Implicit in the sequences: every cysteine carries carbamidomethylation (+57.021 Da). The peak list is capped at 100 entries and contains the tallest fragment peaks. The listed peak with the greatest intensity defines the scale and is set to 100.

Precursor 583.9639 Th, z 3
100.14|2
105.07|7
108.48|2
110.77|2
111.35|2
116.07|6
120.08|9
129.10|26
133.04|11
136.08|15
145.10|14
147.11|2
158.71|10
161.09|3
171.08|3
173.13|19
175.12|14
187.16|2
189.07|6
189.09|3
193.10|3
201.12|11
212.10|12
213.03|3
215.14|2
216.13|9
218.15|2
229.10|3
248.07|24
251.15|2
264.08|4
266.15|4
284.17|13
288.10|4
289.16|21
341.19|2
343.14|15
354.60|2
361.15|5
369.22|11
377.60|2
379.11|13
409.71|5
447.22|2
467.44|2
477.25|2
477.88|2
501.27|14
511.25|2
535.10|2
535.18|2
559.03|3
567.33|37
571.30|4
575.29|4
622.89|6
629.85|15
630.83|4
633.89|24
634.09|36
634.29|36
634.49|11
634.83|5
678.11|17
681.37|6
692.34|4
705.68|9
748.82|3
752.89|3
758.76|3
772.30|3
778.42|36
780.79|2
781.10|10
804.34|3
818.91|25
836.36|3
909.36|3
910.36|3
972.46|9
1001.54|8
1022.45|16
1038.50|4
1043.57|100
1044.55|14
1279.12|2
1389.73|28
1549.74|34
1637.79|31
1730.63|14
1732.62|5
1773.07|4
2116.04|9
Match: ISCMSKPPAPNPTPPR (prob. 0.99)
Molecular formula: C75H124N22O22S2; Error: -0.2 ppm; Matched intensity: 39%; Cleavages seen: 10 of 15; Measured neutral mass: 1748.870 Da
What each peak is:
  133.04 C(cam) immonium
  173.13 a2
  175.12 y1
  201.12 b2
  266.15 int(PPA)
  284.17 y5^2
  341.19 y6^2
  343.14 b3-H2O
  361.15 b3
  369.22 y3
  379.11 int(SCM)
  567.33 y5
  629.85 y12^2
  681.37 y6
  778.42 y7
  818.91 y15^2
  972.46 b9
  1043.57 y10
  1389.73 y13

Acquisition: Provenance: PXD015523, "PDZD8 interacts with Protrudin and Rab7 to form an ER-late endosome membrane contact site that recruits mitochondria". Origin (species): Homo sapiens. DSP-crosslinked HCT116 lysates; antibody pull-down on protein G magnetic beads, on-column trypsin digestion, C18 StageTips; 50 cm PepMap column, 140 min gradient, Q Exactive Plus, data-dependent top-10 HCD; MaxQuant/Andromeda peak lists. Sample conditions: strain: HCT116; material: cells; treatment: DSP crosslinking; extract: immunoprecipitation, on-bead tryptic digest. Protein cleavage by trypsin. Instrument = Q Exactive Plus. Peaks come from MaxQuant's processed lists, in which most multiply charged fragments are given as 1+.